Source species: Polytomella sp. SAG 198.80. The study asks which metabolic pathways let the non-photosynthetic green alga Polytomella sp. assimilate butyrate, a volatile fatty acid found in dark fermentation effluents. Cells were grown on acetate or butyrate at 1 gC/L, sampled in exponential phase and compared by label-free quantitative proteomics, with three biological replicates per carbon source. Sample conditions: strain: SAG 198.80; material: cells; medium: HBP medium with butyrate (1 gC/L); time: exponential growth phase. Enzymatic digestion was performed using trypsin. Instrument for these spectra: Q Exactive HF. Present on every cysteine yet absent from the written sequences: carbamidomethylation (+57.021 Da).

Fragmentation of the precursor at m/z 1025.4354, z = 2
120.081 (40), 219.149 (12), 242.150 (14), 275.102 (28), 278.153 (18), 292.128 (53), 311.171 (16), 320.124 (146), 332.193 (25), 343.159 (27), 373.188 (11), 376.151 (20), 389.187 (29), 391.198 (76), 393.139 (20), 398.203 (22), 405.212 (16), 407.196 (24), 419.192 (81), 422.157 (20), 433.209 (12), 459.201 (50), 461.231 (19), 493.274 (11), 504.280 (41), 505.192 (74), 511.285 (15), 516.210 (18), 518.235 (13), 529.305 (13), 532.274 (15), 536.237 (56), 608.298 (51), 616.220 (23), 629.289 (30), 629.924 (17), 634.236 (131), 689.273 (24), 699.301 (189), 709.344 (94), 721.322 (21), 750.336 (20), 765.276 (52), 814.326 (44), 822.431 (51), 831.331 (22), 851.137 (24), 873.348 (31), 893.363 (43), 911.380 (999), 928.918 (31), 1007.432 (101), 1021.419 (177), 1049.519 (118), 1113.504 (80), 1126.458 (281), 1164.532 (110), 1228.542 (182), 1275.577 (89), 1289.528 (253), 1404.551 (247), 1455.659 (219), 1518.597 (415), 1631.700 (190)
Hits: {"N[Deamidated]GFVLNDYSQPDYEEMK": "fairly high, 95%"}
PTMs: deamidation on N1
Calculated mass: 2048.8673 Da
Mass error: -5.4 ppm
Explained intensity: 71%
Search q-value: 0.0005
Protein: Uncharacterized protein (PPAR00522_LOCUS15330, A0A7S0YPK2)
Observed mass: 2048.856 Da
Peak annotations: 278.15 is y2+, 407.20 is y3+, 536.24 is y4+, 699.30 is y5+, 814.33 is y6+, 911.38 is y7+, 1126.46 is y9+, 1289.53 is y10+, 1404.55 is y11+, 1518.60 is y12+, 1631.70 is y13+, 320.12 is b3+, 419.19 is b4+, 532.27 is b5+, 389.19 is y3-H2O+, 518.24 is y4-H2O+, 893.36 is y7-H2O+, 1021.42 is y8-H2O+, 629.29 is b6-NH3+, 292.13 is a3+, 391.20 is a4+, 504.28 is a5+, 343.16 is internal LND, 376.15 is internal PDY, 393.14 is internal NDY, 422.16 is internal YEE, 505.19 is internal PDYE, 634.24 is internal PDYEE, 765.28 is internal PDYEEM, 120.08 is immonium F